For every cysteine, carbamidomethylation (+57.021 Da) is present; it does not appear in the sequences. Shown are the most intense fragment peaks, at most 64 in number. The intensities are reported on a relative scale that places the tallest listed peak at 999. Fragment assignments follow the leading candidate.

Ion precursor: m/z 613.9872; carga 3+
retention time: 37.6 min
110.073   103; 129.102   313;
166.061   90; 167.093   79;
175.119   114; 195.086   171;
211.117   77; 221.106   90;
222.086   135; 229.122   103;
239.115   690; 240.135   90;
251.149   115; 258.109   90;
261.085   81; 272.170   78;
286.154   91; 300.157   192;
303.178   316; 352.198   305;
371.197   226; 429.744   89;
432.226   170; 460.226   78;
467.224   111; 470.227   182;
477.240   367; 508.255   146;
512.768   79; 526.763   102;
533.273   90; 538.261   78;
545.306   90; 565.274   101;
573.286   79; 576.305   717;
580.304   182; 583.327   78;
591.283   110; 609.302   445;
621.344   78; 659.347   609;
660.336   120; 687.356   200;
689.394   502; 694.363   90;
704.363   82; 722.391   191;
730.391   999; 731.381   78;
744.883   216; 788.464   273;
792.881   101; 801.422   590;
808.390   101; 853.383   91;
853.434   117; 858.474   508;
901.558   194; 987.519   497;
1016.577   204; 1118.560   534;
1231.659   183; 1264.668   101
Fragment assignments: 175.119 is y1 +R, 303.178 is y2 +Q, 432.226 is y3 +E, 545.306 is y4 +L, 659.347 is y5 +N, 730.391 is y6 +A, 858.474 is y7 +K, 429.744 is y7++, 987.519 is y8 +E, 1118.560 is y9 +M, 1231.659 is y10 +L, 687.356 is y12++ +AA, 744.883 is y13++ +D, 801.422 is y14++ +L, 580.304 is y15+++ +H, 239.115 is b2 +TH, 352.198 is b3 +L, 467.224 is b4 +D, 538.261 is b5 +A, 609.302 is b6 +A, 722.391 is b7 +L, 853.434 is b8 +M, 286.154 is y2-NH3, 221.106 is b2-H2O, 591.283 is b6-H2O, 704.363 is b7-H2O, 211.117 is a2, 251.149 is internal HL, 258.109 is internal EQ, 300.157 is internal LDA, 460.226 is internal MEKA, 110.073 is imm. H
Best match: THLDAALMEKANLEQR
Certainty: 99%
Mods: none; Molecular formula: C77H130N24O26S; Calculated monoisotopic mass: 1838.9309 Da; Backbone bonds with an ion: 15 of 15; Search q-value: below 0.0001

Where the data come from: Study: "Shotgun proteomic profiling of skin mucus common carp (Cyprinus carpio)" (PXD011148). The specimen is from Cyprinus carpio. Sample conditions: material: skin mucus; treatment: non-exposed control; group: non-exposed control. Digest: trypsin. For these measurements the instrument was TripleTOF 5600.